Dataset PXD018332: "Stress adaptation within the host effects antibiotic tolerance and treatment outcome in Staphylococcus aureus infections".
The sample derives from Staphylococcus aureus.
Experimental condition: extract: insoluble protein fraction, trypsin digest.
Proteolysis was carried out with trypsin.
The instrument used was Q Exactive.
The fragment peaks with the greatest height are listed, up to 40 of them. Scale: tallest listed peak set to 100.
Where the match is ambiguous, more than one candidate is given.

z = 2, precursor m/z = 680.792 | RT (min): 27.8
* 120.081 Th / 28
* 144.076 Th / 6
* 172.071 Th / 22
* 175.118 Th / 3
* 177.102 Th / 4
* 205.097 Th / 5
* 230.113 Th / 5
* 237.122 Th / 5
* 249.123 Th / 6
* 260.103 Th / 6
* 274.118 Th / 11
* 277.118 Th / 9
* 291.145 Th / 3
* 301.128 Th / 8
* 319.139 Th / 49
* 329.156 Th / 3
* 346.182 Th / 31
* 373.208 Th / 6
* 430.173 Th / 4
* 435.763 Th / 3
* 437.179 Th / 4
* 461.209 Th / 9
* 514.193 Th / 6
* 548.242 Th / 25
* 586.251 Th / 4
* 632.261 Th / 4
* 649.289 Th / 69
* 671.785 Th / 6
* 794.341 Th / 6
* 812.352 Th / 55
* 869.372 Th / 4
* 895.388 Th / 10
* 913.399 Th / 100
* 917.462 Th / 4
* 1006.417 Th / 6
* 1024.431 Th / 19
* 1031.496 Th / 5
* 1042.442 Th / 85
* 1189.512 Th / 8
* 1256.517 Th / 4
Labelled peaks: 175.118 y_1, 346.182 y_3, 461.209 y_4, 548.242 y_5, 649.289 y_6, 812.352 y_7, 913.399 y_8, 1042.442 y_9, 1189.512 y_10, 172.071 b_2, 319.139 b_3, 329.156 y_3-NH3, 632.261 y_6-NH3, 794.341 y_7-H2O, 895.388 y_8-H2O, 1024.431 y_9-H2O, 586.251 y_10-H2O^2, 301.128 b_3-H2O, 430.173 b_4-H2O, 144.076 a_2, 291.145 a_3, 671.785 precursor-H2O^2, 177.102 internal GF-CO, 205.097 internal GF, 249.123 internal FE-CO, 277.118 internal FE, 120.081 imm F
First choice: NGFETYTSDNGR - almost certain, 99%
Monoisotopic mass: 1359.5691 Da | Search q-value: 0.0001 | Protein: Lipid II isoglutaminyl synthase (glutamine-hydrolyzing) subunit MurT (murT, A0A0H3JUU7) | Residues: 287-298 | Species: Staphylococcus aureus